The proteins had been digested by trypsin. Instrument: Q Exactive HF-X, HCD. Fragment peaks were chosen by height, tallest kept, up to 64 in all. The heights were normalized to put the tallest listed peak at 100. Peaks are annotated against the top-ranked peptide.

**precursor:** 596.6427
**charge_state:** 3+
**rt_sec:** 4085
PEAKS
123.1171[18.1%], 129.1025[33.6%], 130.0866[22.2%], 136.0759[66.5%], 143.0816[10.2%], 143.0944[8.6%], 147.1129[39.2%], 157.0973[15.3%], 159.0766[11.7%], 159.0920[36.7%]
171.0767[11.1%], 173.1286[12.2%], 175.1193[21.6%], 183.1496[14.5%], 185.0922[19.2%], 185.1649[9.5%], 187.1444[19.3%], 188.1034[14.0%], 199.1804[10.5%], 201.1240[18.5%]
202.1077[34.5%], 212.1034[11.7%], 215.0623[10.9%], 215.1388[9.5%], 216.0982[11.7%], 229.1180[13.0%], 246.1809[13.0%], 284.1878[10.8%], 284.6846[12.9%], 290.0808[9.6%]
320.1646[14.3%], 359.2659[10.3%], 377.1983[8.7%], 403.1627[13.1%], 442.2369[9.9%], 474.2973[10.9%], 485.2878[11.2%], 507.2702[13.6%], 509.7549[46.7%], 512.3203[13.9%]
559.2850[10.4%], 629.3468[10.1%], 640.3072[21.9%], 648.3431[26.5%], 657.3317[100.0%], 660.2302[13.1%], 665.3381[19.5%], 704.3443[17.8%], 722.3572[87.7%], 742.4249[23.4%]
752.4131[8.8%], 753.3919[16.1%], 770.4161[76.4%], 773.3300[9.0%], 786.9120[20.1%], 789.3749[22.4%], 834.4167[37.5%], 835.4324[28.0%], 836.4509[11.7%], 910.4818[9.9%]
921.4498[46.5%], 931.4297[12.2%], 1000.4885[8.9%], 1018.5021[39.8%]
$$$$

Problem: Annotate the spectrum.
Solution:
| m/z | ion |
|---|---|
| 657.3317 | b6 |
| 770.4161 | b7 |
| 509.7549 | y8^2 |
| 921.4498 | y7 |
| 1018.5021 | y8 |
| 147.1129 | y1 |
| 834.4167 | y6 |
| 159.0920 | Imm-W |
| 129.1025 | y1-H2O |
| 648.3431 | y5 |
| 742.4249 | a7 |
| 130.0866 | y1-NH3 |
| 640.3072 | b6-NH3 |
| 786.9120 | y13^2 |
| 185.0922 | int(PS) |
| 201.1240 | int(VE-CO) |
| 753.3919 | b7-NH3 |
| 157.0973 | int(PS-CO) |
| 320.1646 | b6-H2O^2 |
| 188.1034 | a2 |
| 403.1627 | int(C(+71.04)DL) |
| 246.1809 | y2 |
| 229.1180 | int(VE) |
| 216.0982 | b2 |
| 159.0766 | int(TG) |
| 474.2973 | y4 |
| 359.2659 | y3 |
| 290.0808 | int(C(+71.04)D) |
| 773.3300 | int(PSWC(+71.04)DL) |
| 1000.4885 | y8-H2O |
| 377.1983 | b7-NH3^2 |

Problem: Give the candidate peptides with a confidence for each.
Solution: NTGRVELPSWC(+71.04)DLVK
Assignment confidence: probable, 90%
Could also be: none found

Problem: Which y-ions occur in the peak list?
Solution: y1, y2, y3, y4, y5, y6, y7, y8 and y13.

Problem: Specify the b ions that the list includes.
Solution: b2, b6 and b7.

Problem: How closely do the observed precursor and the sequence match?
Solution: The calculated m/z is 596.6418, so the error is +1.5 ppm.